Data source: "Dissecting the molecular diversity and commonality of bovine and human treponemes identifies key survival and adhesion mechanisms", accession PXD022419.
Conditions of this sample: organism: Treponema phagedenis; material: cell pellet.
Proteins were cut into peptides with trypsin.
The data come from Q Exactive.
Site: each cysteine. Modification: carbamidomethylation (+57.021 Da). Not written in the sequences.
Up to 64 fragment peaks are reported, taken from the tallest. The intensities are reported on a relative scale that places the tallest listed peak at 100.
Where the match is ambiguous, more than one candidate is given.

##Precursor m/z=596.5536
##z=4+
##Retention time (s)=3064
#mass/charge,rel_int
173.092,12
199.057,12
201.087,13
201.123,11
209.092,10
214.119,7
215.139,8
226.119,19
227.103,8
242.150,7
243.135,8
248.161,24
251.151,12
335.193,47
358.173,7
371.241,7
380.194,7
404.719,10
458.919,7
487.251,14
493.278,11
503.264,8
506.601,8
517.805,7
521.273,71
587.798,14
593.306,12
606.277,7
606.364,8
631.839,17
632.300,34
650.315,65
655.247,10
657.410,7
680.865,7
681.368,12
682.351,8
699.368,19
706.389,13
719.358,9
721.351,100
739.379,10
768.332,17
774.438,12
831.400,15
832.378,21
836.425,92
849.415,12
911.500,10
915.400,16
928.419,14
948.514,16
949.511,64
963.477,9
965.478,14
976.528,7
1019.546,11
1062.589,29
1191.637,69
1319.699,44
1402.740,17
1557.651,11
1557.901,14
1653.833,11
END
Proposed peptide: [+43.0058]-DKAVELHILEAGTNQAEWSTK
P(correct): 0.75
Fragment ions: 173.092 int(EA-CO), 201.087 int(EA), 215.139 int(EL-CO), 243.135 int(EL), 248.161 y(2)+, 251.151 int(LH), 335.193 y(3)+, 358.173 b(3)+, 380.194 int(ELH), 493.278 int(ELHI), 503.264 y(4)-H2O+, 521.273 y(4)+, 631.839 b(11)++, 632.300 y(5)-H2O+, 650.315 y(5)+, 699.368 b(6)+, 721.351 y(6)+, 831.400 y(7)-H2O+, 832.378 y(7)-NH3+, 836.425 b(7)+, 849.415 y(7)+, 949.511 b(8)+, 1062.589 b(9)+, 1191.637 b(10)+, 1319.699 b(12)+, 1402.740 b(13)-H2O+